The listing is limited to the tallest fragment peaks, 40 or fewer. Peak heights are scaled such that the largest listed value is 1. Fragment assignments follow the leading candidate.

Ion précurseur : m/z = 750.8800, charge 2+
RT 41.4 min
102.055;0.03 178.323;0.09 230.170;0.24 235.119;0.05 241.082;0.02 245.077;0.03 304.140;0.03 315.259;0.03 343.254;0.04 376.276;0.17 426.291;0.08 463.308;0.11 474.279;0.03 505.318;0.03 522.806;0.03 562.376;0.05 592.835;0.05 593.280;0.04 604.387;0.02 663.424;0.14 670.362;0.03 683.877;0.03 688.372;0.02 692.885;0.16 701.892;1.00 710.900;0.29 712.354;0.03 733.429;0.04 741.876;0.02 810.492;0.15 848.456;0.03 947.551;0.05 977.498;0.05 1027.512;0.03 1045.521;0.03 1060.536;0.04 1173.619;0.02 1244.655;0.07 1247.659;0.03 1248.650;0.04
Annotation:
376.276,y1 +K[TMT6plex]
505.318,y2 +E
604.387,y3 +V
733.429,y4 +E
848.456,y5 +D
977.498,y6 +E
343.254,b1 +[TMT6plex]-L
1060.536,y7-H3PO4
426.291,b2-H3PO4
670.362,b4-H3PO4
1027.512,b7-H3PO4
315.259,a1
701.892,prec-H3PO4^2
741.876,prec-H2O^2
245.077,internal ED
102.055,imm. E
230.170,intact tag
Proposed sequence: [TMT6plex]-LT[Phospho]EDEVEK[TMT6plex] (90%)
Monoisotopic mass: 1499.7526 Da
Bond coverage: 7 of 7
Precursor neutral mass: 1499.745 Da

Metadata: Sample species: Mus musculus. Sample conditions: strain: C57BL/6J; material: quadriceps muscle; extract: TiO2 phosphopeptide enrichment (acetyl-lysine flow-through); sex: male; mixed groups: young, aged, aged + Corylin, pooled reference. Proteins were digested with trypsin. Spectrometer: Orbitrap Fusion Lumos.